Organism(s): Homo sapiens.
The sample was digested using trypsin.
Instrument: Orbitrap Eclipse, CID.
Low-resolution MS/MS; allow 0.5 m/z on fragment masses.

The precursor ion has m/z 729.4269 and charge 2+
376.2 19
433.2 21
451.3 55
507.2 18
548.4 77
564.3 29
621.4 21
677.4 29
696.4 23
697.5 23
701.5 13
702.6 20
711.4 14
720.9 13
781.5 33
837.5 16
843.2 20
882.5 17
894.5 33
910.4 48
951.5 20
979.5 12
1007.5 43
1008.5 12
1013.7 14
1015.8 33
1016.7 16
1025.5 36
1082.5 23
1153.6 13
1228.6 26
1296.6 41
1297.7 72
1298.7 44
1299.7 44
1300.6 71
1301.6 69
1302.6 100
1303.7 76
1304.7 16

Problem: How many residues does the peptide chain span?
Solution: Peptide length = 7 residues.

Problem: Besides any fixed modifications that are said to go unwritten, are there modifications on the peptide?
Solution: Yes, the following: a TMTpro tag on the N-terminus and a TMTpro tag on K7.

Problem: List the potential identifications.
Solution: {"[+304.2071]-QMGSWLK[+304.2071]": 0.95}

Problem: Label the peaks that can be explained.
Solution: 451.3 [y1], 837.5 [y4], 894.5 [y5], 1025.5 [y6], 433.2 [b1], 621.4 [b3], 1007.5 [b6], 979.5 [a6], 564.3 [b2 or y2], 1008.5 [b6 M+1]

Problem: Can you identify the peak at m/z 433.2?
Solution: m/z 433.2 is labelled b1, which refers to the first residue (Q), charge 1+.